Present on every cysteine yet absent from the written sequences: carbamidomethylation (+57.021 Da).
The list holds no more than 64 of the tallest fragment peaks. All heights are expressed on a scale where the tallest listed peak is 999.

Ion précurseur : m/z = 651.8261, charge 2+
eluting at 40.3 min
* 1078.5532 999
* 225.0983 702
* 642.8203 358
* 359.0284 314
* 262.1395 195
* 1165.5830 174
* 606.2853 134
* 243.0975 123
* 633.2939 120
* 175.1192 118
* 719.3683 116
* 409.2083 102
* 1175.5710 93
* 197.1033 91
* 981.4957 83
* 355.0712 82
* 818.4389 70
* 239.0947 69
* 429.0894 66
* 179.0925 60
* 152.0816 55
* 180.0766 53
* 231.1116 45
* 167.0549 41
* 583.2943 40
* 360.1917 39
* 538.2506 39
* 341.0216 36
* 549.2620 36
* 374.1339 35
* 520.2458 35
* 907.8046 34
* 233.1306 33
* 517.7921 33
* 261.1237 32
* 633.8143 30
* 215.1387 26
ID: HSPYVLGGTSER, high, 99%
Chemical formula: C56H87N17O19; Error: +0.9 ppm; Matched intensity: 64%; Cleavages seen: 8 of 11; Organism: Aquifex aeolicus; Neutral mass: 1301.638 Da; Specificity: one end was not made by the enzyme; Residues the ladder does not order: G8-E11
Fragment assignments: 175.1192: y1, 197.1033: a2, 225.0983: b2, 233.1306: int PY-CO, 261.1237: int PY, 360.1917: y7^2, 549.2620: y5, 583.2943: y11^2, 606.2853: y6, 642.8203: parent-H2O^2, 719.3683: y7, 818.4389: y8, 981.4957: y9, 1078.5532: y10, 1165.5830: y11

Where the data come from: Origin (species): Aquifex aeolicus. The sample: strain: VF5; material: cells; medium: SME mineral medium with thiosulfate under H2/CO2; time: late exponential phase; extract: total protein extract (5% SDS), S-Trap digestion. Peptides were produced with trypsin as the protease. Spectra were recorded on Q Exactive using HCD fragmentation.